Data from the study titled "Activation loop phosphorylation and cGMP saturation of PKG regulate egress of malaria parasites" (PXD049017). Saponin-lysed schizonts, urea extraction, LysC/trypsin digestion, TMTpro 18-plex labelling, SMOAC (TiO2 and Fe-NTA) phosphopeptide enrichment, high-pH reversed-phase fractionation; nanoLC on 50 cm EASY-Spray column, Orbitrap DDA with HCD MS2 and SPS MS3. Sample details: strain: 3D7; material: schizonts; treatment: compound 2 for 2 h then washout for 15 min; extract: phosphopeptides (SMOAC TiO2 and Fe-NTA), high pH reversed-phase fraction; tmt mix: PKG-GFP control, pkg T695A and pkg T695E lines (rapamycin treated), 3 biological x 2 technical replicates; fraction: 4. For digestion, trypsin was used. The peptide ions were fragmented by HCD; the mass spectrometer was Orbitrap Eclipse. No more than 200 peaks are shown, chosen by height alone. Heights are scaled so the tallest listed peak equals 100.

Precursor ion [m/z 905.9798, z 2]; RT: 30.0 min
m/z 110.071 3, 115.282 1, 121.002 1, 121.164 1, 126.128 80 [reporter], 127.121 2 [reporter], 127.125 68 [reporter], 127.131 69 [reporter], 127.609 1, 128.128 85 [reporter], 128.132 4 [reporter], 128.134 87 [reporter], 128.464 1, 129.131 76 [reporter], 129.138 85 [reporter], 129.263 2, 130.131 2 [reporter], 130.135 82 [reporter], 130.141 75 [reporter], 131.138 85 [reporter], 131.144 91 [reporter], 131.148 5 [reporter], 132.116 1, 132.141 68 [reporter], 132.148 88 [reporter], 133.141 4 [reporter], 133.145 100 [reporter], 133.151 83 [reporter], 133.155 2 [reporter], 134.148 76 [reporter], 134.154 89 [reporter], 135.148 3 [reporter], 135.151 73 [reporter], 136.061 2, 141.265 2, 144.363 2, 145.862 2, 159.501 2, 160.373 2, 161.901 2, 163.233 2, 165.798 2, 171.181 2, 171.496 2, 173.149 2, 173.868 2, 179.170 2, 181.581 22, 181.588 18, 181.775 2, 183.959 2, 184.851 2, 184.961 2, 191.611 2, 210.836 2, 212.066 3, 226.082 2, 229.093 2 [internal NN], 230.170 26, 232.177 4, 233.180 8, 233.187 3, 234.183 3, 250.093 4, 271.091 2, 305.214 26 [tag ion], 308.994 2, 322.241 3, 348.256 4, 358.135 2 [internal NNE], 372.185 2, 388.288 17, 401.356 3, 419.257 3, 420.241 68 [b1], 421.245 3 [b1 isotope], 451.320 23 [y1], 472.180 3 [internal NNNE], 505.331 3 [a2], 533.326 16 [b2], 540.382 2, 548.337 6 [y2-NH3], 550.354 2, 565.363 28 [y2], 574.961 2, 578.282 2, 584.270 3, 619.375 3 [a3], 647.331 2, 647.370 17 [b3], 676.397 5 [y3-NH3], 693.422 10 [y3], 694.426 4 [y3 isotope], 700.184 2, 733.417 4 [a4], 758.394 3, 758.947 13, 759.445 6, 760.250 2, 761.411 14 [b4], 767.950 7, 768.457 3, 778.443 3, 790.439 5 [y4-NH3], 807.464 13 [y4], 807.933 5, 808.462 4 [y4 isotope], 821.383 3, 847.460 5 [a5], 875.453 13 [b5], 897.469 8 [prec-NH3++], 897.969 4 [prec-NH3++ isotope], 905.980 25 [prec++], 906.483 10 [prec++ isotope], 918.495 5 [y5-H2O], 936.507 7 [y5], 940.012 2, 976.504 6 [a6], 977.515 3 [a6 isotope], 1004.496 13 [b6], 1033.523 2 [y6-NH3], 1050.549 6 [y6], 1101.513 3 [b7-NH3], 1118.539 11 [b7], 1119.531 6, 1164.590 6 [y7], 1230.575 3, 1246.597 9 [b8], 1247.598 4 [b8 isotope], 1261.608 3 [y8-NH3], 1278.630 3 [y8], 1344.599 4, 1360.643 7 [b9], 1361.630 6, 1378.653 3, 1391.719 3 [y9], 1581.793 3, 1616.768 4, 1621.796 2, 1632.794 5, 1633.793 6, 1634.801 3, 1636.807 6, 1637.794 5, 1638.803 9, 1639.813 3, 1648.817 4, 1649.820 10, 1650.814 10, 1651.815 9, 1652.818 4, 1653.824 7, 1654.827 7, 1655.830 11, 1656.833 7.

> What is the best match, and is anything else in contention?
(tmtpro)-DINNNENQNK(tmtpro), 99%

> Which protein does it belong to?
Vesicle transport v-SNARE protein VTI1, putative (PF3D7_1236000, Q8I563), residues 287 to 296.

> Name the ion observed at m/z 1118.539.
m/z 1118.539 corresponds to b7, i.e. the first 7 residues (DINNNEN), charge 1+.